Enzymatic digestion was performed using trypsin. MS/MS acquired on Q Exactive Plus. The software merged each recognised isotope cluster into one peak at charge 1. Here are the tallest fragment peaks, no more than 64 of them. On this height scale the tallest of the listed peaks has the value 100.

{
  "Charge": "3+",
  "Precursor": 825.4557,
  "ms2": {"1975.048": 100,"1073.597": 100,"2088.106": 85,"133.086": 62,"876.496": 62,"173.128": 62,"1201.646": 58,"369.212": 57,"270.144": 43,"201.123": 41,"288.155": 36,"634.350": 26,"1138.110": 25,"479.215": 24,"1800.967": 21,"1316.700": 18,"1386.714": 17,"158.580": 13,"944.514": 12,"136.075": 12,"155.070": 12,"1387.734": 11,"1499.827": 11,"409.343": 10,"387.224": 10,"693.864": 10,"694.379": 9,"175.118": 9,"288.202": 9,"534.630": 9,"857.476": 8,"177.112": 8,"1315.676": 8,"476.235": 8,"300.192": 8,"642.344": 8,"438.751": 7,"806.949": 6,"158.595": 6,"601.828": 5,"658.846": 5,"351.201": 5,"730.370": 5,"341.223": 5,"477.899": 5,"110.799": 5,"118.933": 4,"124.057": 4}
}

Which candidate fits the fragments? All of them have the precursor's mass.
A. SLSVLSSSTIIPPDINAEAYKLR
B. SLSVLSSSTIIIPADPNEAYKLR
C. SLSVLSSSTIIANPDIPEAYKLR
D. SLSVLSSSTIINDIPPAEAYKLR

C = SLSVLSSSTIIANPDIPEAYKLR.

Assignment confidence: 0.99
Ions assigned: imm. Y 136.075, a2 173.128, y1 175.118, b2 201.123, b3-H2O 270.144, b3 288.155, y2 288.202, internal-LSV 300.192, b4-H2O 369.212, b4 387.224, y7^2+ 438.751, y12^2+ 693.864, y14^2+ 806.949, y15^2+ 857.476, y7 876.496, y17^2+ 944.514, y10 1201.646, y11 1315.676, y12 1386.714, y13 1499.827, y16 1800.967, y18 1975.048, y19 2088.106